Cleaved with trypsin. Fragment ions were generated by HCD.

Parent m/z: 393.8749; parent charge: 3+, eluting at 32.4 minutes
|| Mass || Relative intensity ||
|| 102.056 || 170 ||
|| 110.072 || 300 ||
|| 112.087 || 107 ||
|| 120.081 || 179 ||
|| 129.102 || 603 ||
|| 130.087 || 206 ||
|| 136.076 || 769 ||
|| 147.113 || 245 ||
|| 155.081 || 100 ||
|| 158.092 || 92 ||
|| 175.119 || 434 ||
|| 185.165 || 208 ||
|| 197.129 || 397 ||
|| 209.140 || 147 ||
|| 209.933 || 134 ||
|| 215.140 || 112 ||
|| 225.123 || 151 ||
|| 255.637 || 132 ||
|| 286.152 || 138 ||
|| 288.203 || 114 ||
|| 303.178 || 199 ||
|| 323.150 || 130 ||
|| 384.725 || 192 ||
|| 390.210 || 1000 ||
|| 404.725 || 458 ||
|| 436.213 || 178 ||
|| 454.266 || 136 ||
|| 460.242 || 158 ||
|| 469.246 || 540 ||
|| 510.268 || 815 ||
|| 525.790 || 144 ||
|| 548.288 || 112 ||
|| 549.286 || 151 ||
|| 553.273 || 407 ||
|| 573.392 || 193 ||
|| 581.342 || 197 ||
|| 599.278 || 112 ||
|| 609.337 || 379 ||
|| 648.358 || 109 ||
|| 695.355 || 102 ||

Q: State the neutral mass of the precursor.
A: First m/z − 1.00728, then × 3: 1178.603 Da.

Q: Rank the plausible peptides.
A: ELERVYSQR
Certainty: firm

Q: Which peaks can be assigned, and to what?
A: y1 at 175.119, y2 at 303.178, y3 at 390.210, y4 at 553.273, y6++ at 404.725, y7++ at 469.246, y8++ at 525.790, y1-NH3 at 158.092, y2-NH3 at 286.152, y7-H2O++ at 460.242, b2-H2O at 225.123, b4-H2O at 510.268, b4-H2O++ at 255.637, b5-H2O at 609.337, a1 at 102.056, a2 at 215.140, imm(R-NH3) at 112.087, imm(Y) at 136.076

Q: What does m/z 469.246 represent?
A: The peak at m/z 469.246 belongs to y7++, i.e. the last 7 residues (ERVYSQR), charge 2+.